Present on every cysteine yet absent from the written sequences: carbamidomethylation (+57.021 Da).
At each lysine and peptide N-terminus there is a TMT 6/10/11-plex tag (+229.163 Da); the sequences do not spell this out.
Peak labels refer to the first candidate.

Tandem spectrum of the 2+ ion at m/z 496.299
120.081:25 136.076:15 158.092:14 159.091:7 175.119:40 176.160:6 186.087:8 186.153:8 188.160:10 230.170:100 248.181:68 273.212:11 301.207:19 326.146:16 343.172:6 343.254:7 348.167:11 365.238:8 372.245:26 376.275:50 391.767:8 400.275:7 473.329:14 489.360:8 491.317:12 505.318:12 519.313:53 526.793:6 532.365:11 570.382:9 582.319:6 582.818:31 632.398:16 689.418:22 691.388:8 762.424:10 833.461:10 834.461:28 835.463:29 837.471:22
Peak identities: 175.119 [y1], 691.388 [y6], 301.207 [b1], 372.245 [b2], 519.313 [b3], 632.398 [b4], 689.418 [b5], 158.092 [y1-NH3], 343.172 [y3-NH3], 273.212 [a1], 491.317 [a3], 120.081 [Imm-F], 230.170 [intact tag]
Candidates, best first:
  AAFLGQR | 99%
Mods: only the fixed ones; Formula: C42[13C]4H75N12[15N]O11; Bonds covered: 6 of 6; Source protein: Myotubularin-related protein 5 (SBF1, O95248); Observed mass: 990.583 Da; Order not fixed by the main ion series: none

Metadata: The sample material stems from Homo sapiens. Sample details: material: lung tissue; clinical group: never-smoker lung adenocarcinoma without EGFR or ALK alteration; extract: tryptic peptides, high-pH reversed-phase fraction, global proteome; fraction: 17. Cleaved with trypsin. Precursors were fragmented using HCD; instrument: Q Exactive.